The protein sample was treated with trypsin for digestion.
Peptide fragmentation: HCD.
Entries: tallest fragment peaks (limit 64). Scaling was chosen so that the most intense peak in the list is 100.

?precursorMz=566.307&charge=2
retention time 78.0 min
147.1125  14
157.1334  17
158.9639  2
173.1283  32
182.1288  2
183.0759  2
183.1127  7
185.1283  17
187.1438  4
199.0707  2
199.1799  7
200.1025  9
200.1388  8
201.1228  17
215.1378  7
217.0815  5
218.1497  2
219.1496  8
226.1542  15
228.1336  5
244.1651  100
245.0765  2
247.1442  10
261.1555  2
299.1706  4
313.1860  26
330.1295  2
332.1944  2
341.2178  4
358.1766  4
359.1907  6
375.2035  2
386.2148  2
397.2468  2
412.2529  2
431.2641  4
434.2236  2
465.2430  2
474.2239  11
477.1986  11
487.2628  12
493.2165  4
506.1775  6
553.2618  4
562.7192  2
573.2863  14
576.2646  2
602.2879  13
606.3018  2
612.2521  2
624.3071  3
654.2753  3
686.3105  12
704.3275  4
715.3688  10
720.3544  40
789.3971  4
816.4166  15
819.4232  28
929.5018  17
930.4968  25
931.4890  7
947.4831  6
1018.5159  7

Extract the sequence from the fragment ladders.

Charge 2+ and m/z 566.307 put the neutral mass of the precursor at 1130.599 Da.

We read the y series from the C-terminus, starting from water plus a proton (19.018):
y1 147.1125: +128.0947 = K
y2 244.1651: +97.0526 = P
y3 359.1907: +115.0256 = D
y5 573.2863: +214.0956 = tentatively D + V, order unknown
y6 720.3544: +147.0681 = F
y7 819.4232: +99.0688 = V
y8 947.4831: +128.0599 = Q
y9 1018.5159: +71.0328 = A
Subtracting the last y ion from MH+: 113.09 = L/I

Starting from a proton (1.007), the b series reads from the N-terminus:
b2 185.1283: +184.1210 = tentatively A + L/I, order unknown
b3 313.1860: +128.0577 = Q
b4 412.2529: +99.0669 = V

What the steps support is LAQVF<214.0956>DPK; they leave the rest open. L stands for leucine or isoleucine, which have the same mass.

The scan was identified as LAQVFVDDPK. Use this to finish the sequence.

The gap of 214.0956 is VD, calculated 214.095.
The peptide's calculated mass is 1130.597 Da.

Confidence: confident
Fragment assignments:
y1	147.1125
y2	244.1651
y3	359.1907
y5	573.2863
y6	720.3544
y7	819.4232
y8	947.4831
y9	1018.5159
b2	185.1283
b3	313.1860
b4	412.2529
y2-H2O	226.1542
y8-H2O++	465.2430
a2	157.1334
int AQ	200.1025
int QV-CO	200.1388
int VF-CO	219.1496
int QV	228.1336
int VF	247.1442
int AQV	299.1706
int VDD	330.1295
int QVF	375.2035
int FVDD	477.1986